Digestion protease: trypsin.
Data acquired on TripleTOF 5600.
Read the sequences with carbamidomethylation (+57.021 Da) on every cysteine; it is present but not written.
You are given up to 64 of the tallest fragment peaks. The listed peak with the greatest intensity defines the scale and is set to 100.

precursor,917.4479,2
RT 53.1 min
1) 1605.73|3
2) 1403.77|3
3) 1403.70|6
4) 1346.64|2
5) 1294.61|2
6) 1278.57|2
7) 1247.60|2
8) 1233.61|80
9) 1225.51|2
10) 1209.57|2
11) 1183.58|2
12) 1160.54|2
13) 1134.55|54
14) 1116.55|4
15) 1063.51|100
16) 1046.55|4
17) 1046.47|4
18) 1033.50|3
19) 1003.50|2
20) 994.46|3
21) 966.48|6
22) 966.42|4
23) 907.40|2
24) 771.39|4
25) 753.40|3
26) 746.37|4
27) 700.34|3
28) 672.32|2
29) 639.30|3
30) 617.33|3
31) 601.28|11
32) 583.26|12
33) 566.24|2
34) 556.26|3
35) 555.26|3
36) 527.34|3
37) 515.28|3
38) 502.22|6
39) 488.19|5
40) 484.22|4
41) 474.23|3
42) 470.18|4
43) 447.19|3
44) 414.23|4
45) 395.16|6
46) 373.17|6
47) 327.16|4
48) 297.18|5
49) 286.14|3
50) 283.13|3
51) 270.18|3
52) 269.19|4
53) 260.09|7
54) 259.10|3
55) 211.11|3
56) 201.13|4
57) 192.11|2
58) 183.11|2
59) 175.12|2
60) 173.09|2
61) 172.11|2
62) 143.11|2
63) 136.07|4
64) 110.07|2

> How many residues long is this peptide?
Number of residues: 17.

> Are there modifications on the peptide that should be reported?
No.

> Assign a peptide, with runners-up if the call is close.
EVSDGIVAPGYEEEALR
Estimated confidence: 99%

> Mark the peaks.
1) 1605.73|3 [unknown]
2) 1403.77|3 [unknown]
3) 1403.70|6 [y13]
4) 1346.64|2 [b13]
5) 1294.61|2 [unknown]
6) 1278.57|2 [unknown]
7) 1247.60|2 [unknown]
8) 1233.61|80 [y11]
9) 1225.51|2 [unknown]
10) 1209.57|2 [unknown]
11) 1183.58|2 [unknown]
12) 1160.54|2 [unknown]
13) 1134.55|54 [y10]
14) 1116.55|4 [y10-H2O]
15) 1063.51|100 [y9]
16) 1046.55|4 [unknown]
17) 1046.47|4 [y9-NH3]
18) 1033.50|3 [unknown]
19) 1003.50|2 [unknown]
20) 994.46|3 [unknown]
21) 966.48|6 [unknown]
22) 966.42|4 [unknown]
23) 907.40|2 [unknown]
24) 771.39|4 [b8]
25) 753.40|3 [unknown]
26) 746.37|4 [y6]
27) 700.34|3 [b7]
28) 672.32|2 [unknown]
29) 639.30|3 [unknown]
30) 617.33|3 [y5]
31) 601.28|11 [b6]
32) 583.26|12 [b6-H2O]
33) 566.24|2 [unknown]
34) 556.26|3 [unknown]
35) 555.26|3 [unknown]
36) 527.34|3 [unknown]
37) 515.28|3 [unknown]
38) 502.22|6 [unknown]
39) 488.19|5 [b5]
40) 484.22|4 [unknown]
41) 474.23|3 [unknown]
42) 470.18|4 [b5-H2O]
43) 447.19|3 [unknown]
44) 414.23|4 [unknown]
45) 395.16|6 [unknown]
46) 373.17|6 [internal SDGI]
47) 327.16|4 [unknown]
48) 297.18|5 [unknown]
49) 286.14|3 [unknown]
50) 283.13|3 [unknown]
51) 270.18|3 [internal GIV]
52) 269.19|4 [unknown]
53) 260.09|7 [unknown]
54) 259.10|3 [unknown]
55) 211.11|3 [b2-H2O]
56) 201.13|4 [unknown]
57) 192.11|2 [unknown]
58) 183.11|2 [unknown]
59) 175.12|2 [y1]
60) 173.09|2 [unknown]
61) 172.11|2 [unknown]
62) 143.11|2 [unknown]
63) 136.07|4 [Imm-Y]
64) 110.07|2 [unknown]

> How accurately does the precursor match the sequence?
The theoretical value, m/z 917.4469, yields a relative error of +1.1 ppm.